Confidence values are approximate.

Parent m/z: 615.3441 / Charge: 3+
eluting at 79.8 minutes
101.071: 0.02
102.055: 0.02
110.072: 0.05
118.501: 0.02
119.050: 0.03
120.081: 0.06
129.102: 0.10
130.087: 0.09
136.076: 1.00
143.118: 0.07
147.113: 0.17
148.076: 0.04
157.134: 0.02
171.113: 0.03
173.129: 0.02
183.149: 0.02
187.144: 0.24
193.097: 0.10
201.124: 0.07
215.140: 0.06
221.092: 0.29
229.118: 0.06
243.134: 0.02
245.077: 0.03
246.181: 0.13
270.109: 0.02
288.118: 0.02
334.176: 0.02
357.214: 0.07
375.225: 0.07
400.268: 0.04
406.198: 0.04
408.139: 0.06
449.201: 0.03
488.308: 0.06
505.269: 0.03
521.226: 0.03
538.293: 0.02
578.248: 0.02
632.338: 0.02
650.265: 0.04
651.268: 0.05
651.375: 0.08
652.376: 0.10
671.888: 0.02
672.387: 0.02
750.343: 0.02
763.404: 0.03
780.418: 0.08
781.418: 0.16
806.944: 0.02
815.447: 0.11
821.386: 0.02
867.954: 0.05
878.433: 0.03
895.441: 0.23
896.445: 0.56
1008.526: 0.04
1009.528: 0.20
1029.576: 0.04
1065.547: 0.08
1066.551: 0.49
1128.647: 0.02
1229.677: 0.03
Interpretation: TLGTEITVEDQLARGLK
Conf.: 80%
Precursor neutral mass: 1843.010 Da
Peaks accounted for: 101.071 = imm Q, 102.055 = imm E, 129.102 = y1-H2O, 130.087 = y1-NH3, 147.113 = y1, 187.144 = a2, 215.140 = b2, 671.888 = y12^2+, 672.387 = y12^2+ M+1, 806.944 = y15-NH3^2+, 815.447 = b8, 1029.576 = y9, 1128.647 = y10, 1229.677 = y11

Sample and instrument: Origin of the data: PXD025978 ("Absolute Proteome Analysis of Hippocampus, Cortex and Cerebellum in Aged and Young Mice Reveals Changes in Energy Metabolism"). The origin of the sample is Mus musculus. Label-free total protein approach proteomics comparing young (1 month) and aged (22 month) mouse brains. Hippocampus, frontal cortex and cerebellum from five animals per age group were analysed to assess age-related changes in energy metabolism and neurotransmission proteins. The sample: strain: C57BL/10J; extract: SDS lysate, MED FASP LysC and trypsin digest. The proteins were cleaved with trypsin. Setup: Q Exactive HF, HCD.